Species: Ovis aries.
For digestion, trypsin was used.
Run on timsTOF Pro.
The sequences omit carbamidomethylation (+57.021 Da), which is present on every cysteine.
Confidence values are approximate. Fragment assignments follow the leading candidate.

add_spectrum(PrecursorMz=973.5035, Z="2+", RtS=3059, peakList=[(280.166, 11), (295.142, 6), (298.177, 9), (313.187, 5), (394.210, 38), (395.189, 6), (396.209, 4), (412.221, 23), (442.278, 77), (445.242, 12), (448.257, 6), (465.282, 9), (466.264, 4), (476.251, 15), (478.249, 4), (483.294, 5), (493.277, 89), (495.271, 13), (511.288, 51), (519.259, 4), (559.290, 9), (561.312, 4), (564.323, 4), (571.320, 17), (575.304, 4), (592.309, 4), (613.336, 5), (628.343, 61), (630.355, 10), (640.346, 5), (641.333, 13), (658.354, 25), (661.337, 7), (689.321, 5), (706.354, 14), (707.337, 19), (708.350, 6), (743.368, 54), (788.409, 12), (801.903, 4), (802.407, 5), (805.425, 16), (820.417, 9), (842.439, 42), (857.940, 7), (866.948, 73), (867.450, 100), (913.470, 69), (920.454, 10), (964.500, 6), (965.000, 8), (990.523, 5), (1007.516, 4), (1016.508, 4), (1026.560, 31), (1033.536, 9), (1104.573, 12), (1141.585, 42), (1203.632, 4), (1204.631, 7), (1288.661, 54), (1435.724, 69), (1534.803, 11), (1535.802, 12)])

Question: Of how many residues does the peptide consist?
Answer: It contains 18 residues.

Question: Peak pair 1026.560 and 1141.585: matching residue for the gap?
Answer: A gap of 115.025 fits aspartate (D), residue mass 115.027.

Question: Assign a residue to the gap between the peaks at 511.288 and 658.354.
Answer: That is a gap of 147.066, so it matches phenylalanine (F) (residue mass 147.068).

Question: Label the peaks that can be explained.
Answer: y4 at 442.278 | y5 +E at 571.320 | y6 +G at 628.343 | y7 +D at 743.368 | y8 +V at 842.439 | y9 +A at 913.470 | y10 +I at 1026.560 | y11 +D at 1141.585 | y12 +F at 1288.661 | y13 +F at 1435.724 | y14 +V at 1534.803 | y16++ +PT at 866.948 | b4 at 412.221 | b5 +V at 511.288 | b6 +F at 658.354 | b7 +F at 805.425 | b8 +D at 920.454 | b9 +I at 1033.536 | b10 +A at 1104.573 | b11 +V at 1203.632 | y16-H2O++ at 857.940 | b4-H2O at 394.210 | b4-NH3 at 395.189 | b5-H2O at 493.277 | b6-H2O at 640.346 | b6-NH3 at 641.333 | b9-NH3 at 1016.508 | a5 at 483.294 | precursor-H2O++ at 964.500 | precursor-NH3++ at 965.000 | int PTV-H2O at 280.166 | int FF at 295.142 | int PTV at 298.177 | int PTVF at 445.242 | int PTVFFD at 707.337 | y16++ 13C at 867.450 | y14 13C at 1535.802

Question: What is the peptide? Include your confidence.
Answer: VNPTVFFDIAVDGEPLGR [99%]

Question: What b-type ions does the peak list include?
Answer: b4, b5, b6, b7, b8, b9, b10 and b11.